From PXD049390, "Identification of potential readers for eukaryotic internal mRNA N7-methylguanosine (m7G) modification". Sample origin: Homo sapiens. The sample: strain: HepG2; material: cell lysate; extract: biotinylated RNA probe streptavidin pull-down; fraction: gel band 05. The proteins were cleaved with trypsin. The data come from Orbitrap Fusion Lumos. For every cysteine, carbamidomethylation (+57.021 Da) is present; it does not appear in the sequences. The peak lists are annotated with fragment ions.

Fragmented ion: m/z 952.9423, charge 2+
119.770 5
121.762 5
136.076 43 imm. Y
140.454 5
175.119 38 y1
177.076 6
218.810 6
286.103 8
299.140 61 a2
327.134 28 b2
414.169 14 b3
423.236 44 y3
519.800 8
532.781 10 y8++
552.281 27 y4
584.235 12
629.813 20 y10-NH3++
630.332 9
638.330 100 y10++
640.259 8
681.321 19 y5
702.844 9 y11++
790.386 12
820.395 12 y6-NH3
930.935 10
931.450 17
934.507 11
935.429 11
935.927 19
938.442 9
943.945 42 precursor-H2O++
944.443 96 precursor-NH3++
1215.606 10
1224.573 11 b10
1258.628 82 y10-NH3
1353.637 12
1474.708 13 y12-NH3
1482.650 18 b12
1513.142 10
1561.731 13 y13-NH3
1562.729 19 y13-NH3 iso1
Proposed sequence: YYSSEPNNLREEFTR
Confidence: 0.99
Also possible: none in contention
Mods: none | Chemical formula: C83H121N23O29 | Mass error: -0.0 ppm | Backbone bonds with an ion: 9 of 14 | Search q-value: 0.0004 | From protein: Band 4.1-like protein 4B (EPB41L4B, Q9H329) | Position in protein: 164-178 | Observed mass: 1903.870 Da